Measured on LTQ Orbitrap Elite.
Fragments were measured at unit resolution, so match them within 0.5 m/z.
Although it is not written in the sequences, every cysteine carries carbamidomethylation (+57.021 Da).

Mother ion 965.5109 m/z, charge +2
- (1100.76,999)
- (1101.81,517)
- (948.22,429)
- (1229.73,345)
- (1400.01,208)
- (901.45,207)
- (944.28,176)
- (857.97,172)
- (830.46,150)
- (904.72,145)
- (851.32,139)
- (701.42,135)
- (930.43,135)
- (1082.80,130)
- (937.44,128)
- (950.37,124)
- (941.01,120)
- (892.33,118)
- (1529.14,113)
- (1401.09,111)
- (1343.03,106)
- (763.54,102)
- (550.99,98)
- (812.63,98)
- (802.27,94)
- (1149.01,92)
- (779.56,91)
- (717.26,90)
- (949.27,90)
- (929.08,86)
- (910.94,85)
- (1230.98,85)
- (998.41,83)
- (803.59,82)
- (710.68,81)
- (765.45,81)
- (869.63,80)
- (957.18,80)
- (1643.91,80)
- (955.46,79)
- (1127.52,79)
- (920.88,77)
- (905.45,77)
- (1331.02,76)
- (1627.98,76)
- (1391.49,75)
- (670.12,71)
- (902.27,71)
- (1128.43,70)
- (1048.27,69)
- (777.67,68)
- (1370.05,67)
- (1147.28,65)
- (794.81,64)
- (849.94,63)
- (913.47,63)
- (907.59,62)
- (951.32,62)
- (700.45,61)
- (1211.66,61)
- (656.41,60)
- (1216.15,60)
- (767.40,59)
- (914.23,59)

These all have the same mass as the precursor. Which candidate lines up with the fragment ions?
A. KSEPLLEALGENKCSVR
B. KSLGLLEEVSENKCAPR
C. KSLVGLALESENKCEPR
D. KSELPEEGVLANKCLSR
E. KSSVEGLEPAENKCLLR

KSSVEGLEPAENKCLLR, candidate E. Compare the matched b and y ions: 5 for A, 3 for B, 7 for C, 4 for D and 17 for E.

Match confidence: firm
Fragment ions: y9^2 at 550.99, y12^2 at 700.45, b7 at 701.42, y6 at 803.59, b8-H2O at 812.63, b8 at 830.46, y15^2 at 857.97, y9-H2O at 1082.80, y9 at 1100.76, y9+i at 1101.81, b11 at 1127.52, b11+i at 1128.43, y10-H2O at 1211.66, y10 at 1229.73, y11 at 1343.03, b13 at 1370.05, y12 at 1400.01, y12+i at 1401.09, y13 at 1529.14, y14 at 1627.98